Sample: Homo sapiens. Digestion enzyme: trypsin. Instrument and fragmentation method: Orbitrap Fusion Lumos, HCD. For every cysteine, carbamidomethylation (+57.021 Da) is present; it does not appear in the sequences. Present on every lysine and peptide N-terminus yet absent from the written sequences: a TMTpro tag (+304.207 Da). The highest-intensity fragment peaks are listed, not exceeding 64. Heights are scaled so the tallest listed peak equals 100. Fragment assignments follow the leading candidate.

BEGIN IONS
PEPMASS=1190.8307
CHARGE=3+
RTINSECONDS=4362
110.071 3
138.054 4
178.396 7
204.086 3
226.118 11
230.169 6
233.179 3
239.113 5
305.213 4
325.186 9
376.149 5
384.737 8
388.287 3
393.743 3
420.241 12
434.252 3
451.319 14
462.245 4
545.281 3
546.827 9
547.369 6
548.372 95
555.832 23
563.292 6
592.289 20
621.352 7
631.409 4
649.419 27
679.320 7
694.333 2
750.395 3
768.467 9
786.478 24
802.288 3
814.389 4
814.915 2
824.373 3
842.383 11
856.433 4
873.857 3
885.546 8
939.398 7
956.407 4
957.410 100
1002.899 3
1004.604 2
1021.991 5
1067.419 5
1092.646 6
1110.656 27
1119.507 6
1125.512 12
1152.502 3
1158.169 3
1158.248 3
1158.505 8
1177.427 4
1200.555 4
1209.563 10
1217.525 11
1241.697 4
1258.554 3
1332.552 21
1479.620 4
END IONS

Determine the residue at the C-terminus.
Lysine (K).

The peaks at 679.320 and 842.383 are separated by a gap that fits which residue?
The residue matching the gap of 163.063 is tyrosine (Y), residue mass 163.063.

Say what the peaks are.
y1 451.319
y2 548.372
y3 649.419
y4 786.478
y4 2+ 393.743
y5 885.546
y7 1110.656
y7 2+ 555.832
y8 1241.697
y8 2+ 621.352
y10 2+ 750.395
y11 2+ 814.915
b1 420.241
b3 592.289
b4 679.320
b5 842.383
b6 957.410
b8 1217.525
b9 1332.552
b10 1479.620
y3-H2O 631.409
y4-H2O 768.467
y4-H2O 2+ 384.737
y7-H2O 1092.646
y7-H2O 2+ 546.827
y12-H3PO4 2+ 856.433
y18-H3PO4 2+ 1258.554
b5-H2O 824.373
b6-H2O 939.398
a5 814.389
precursor-H3PO4 3+ 1158.169
int. PQ 226.118
int. HT 239.113
int. PQV 325.186
int. YDP 376.149
int. PQVH 462.245
int. PQVHT 563.292
imm. H 110.071
tag ion 305.213
precursor-H3PO4 3+ iso1 1158.505

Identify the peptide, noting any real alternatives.
DGDSYDPYDFS[Phospho]DT[Phospho]EEEMPQVHTPK [0.99]

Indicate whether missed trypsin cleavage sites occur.
No site was missed.